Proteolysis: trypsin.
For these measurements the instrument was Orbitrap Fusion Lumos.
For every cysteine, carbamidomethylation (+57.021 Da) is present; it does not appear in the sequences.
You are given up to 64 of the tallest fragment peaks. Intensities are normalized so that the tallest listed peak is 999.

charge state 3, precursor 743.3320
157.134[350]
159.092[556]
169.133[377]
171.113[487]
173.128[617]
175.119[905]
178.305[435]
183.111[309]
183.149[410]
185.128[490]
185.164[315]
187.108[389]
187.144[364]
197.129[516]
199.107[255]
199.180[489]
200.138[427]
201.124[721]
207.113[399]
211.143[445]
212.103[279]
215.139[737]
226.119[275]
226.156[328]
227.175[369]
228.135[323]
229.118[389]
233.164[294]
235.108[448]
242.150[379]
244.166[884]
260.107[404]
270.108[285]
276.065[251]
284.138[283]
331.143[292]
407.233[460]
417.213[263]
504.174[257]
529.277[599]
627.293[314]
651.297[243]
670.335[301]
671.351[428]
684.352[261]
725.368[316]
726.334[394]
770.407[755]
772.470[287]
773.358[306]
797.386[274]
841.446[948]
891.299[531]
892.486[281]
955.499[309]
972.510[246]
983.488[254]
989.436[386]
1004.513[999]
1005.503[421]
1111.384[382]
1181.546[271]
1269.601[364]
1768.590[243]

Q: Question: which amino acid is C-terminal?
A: That is lysine (K).

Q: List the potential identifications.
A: CDIDEEEYGIYAVTYYPK
Chance of being right: 99%

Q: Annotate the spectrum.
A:
244.17 → y2
407.23 → y3
671.35 → y5
770.41 → y6
841.45 → y7
1004.51 → y8
276.07 → b2
504.17 → b4
891.30 → b7
1111.38 → b9
226.16 → y2-H2O

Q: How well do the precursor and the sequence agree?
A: The error is +3.3 ppm, given a calculated m/z of 743.3295.

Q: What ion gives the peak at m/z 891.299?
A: m/z 891.299 is due to b7, that is, the first 7 residues (CDIDEEE), charge 1+.

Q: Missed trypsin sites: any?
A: No, none.